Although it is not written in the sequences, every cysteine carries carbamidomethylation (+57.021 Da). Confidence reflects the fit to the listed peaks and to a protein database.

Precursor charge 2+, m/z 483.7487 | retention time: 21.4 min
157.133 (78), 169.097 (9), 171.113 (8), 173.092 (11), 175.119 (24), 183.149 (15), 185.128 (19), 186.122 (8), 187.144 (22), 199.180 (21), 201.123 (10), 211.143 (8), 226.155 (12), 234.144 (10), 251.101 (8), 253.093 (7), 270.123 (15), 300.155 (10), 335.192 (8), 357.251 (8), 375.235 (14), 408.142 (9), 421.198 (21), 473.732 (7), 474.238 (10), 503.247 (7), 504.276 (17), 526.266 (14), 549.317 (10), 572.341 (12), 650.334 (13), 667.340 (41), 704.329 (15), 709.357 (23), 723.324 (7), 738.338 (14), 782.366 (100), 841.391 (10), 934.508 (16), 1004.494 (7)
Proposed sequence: AIDYEISR
Assignment confidence: 0.99
Mods: none; Chemical formula: C42H67N11O15; Calculated monoisotopic mass: 965.4818 Da; Mass error: +1.1 ppm; Explained intensity: 47%; Observed mass: 965.483 Da
Annotation:
* 175.119 = y1 +R
* 375.235 = y3 +IS
* 504.276 = y4 +E
* 667.340 = y5 +Y
* 782.366 = y6 +D
* 185.128 = b2 +AI
* 300.155 = b3 +D
* 157.133 = a2
* 201.123 = int IS
* 408.142 = int DYE

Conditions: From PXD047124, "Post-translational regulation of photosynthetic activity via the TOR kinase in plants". The sample was sourced from Nicotiana benthamiana. Experimental condition: material: leaf; treatment: biotin labelling; time: 2 h; extract: streptavidin enrichment of biotinylated proteins. Proteolytic enzyme: trypsin. Instrument = Q Exactive; fragmentation = HCD.